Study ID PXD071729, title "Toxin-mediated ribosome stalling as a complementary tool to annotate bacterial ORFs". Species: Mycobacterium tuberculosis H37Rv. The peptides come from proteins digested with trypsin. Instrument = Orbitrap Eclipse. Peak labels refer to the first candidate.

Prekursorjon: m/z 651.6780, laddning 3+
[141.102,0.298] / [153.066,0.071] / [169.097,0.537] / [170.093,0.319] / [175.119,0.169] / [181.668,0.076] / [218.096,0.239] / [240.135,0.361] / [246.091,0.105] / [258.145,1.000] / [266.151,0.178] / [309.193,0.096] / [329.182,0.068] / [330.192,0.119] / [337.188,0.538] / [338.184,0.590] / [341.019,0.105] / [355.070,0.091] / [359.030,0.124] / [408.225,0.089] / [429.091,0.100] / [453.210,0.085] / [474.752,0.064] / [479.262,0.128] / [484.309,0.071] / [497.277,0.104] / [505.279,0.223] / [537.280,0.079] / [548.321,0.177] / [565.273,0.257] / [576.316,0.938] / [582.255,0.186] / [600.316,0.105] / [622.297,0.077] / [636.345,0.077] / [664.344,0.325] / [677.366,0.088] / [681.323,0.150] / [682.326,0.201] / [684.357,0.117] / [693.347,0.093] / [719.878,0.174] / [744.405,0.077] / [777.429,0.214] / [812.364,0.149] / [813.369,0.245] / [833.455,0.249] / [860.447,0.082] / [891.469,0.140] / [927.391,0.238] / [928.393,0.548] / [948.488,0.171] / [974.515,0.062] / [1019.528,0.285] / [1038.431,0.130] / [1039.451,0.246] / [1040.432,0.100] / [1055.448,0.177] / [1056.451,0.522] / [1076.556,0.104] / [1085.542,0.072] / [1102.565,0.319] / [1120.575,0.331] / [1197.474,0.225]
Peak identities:
258.145,y3 +PAA
329.182,y4 +A
497.277,y6 +PA
833.455,y10
565.273,b5
664.344,b6 +V
777.429,b7 +L
891.469,b8 +N
948.488,b9 +G
474.752,b9++
1019.528,b10 +A
1120.575,b11 +T
240.135,y3-H2O
1102.565,b11-H2O
600.316,b12-H2O++
684.357,b14-H2O++
719.878,b15-H2O++
537.280,a5
636.345,a6
266.151,internal PPA
337.188,internal PPAA
408.225,internal PAAPA
479.262,internal PAAPAA
505.279,internal PPAAPA
Call: ADIQHVLNGATPPAAPAAPAA
Match confidence: 99%
Mods: none
Formula: C86H137N25O27
Theoretical neutral mass: 1952.0116 Da
Mass error: +0.3 ppm
Explained intensity: 41%
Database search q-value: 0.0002
Taxon: Mycobacterium tuberculosis
Order taken from the database: A1-H5, P12-A15, P16-A17, P19-A21
Another precursor seems to contribute: NMQDMVEDYR/2 at m/z 650.77, with y1 175.119, b2 246.091, y2 338.184, y3 453.210, y4 582.255, y5 681.323, y6 812.364, y7 927.391, y8 1055.448